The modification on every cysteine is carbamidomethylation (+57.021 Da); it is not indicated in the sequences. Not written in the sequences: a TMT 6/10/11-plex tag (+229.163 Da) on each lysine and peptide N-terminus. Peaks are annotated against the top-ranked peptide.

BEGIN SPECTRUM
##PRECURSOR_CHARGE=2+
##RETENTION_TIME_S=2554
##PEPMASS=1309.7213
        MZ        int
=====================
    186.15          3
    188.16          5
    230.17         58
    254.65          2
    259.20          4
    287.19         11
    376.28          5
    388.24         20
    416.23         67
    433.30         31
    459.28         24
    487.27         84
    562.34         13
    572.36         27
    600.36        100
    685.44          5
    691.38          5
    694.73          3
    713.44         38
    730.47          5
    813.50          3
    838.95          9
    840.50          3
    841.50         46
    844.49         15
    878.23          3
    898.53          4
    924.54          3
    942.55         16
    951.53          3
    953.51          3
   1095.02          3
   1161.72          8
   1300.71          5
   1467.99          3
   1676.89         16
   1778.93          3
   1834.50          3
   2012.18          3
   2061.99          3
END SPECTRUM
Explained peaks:
376.28  y(1)
433.30  y(2)
562.34  y(3)
691.38  y(4)
1161.72  y(6)
1676.89  y(10)
838.95  y(10)²⁺
953.51  y(12)²⁺
287.19  b(1)
416.23  b(2)
487.27  b(3)
600.36  b(4)
713.44  b(5)
841.50  b(6)
942.55  b(7)
924.54  b(7)-H2O
259.20  a(1)
388.24  a(2)
459.28  a(3)
572.36  a(4)
813.50  a(6)
1300.71  precursor-H2O²⁺
230.17  whole tag
Best match: GEALLQTPECEIKEEGK 0.99
Modified residues: only the fixed ones; Formula: C105[13C]12H195N24[15N]3O37S; Calculated monoisotopic mass: 2617.4242 Da; Share of listed intensity explained: 90%; Backbone bonds with an ion: 12 of 16; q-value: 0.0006; Protein's organism: Mus musculus; Measured neutral mass: 2617.428 Da; Stretches of unproven order: P8-E11, I12-K13

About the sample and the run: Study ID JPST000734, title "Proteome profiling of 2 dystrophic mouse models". Organism of origin: Mus musculus. Recorded for this sample: strain: C57BL/6 background; material: tibialis anterior muscle; health: mixed: healthy and Duchenne muscular dystrophy models; time: 80 weeks of age; multiplexed genotypes: wild type, mdx, mdx52 (3 mice each); fraction: IEF fraction 40. The digest was prepared with trypsin. Spectra were recorded on Q Exactive using HCD fragmentation.